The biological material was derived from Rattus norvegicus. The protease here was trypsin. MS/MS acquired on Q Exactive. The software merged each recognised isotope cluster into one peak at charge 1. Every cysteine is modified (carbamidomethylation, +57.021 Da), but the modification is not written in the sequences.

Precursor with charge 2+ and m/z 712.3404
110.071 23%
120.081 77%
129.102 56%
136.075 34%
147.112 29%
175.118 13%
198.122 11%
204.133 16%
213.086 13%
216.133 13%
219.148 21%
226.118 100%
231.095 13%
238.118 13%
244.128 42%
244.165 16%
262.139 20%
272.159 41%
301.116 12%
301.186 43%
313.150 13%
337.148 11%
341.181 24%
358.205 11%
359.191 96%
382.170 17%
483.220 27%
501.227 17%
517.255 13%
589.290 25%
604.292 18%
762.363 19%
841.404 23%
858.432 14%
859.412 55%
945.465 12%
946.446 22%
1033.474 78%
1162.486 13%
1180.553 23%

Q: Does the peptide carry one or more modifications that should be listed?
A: Yes, it is modified: deamidation on N14.

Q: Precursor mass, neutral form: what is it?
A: 1422.666 Da, obtained as 2 × (m/z − 1.00728).

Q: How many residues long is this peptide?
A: Peptide length = 15 residues.

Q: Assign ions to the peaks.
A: imm. F (120.08), y1-H2O (129.10), y1 (147.11), int(PN[+0.9840]) (213.09), a3 (216.13), b3-H2O (226.12), b3 (244.13), y2 (262.14), y3-H2O (341.18), y3 (359.19), int(PSASGT) (501.23), y5 (517.26), y6 (604.29), y8 (762.36), y9-H2O (841.40), y9 (859.41), y10 (946.45), y11 (1033.47), y12 (1180.55)

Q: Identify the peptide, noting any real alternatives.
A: GSVFSSPSASGTPN[+0.9840]K
Posterior probability: 0.98

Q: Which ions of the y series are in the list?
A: y1, y2, y3, y5, y6, y8, y9, y10, y11 and y12.

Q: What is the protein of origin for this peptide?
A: Non-muscle caldesmon (Cald1, Q62736), residues 457 to 471.

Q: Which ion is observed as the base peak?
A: The peak at m/z 226.118 is assigned to b3-H2O, which represents the first 3 residues (GSV), charge 1+ after loss of water.

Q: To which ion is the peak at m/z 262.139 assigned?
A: m/z: 262.139 | Ion: y2 | Description: the last 2 residues (NK), charge 1+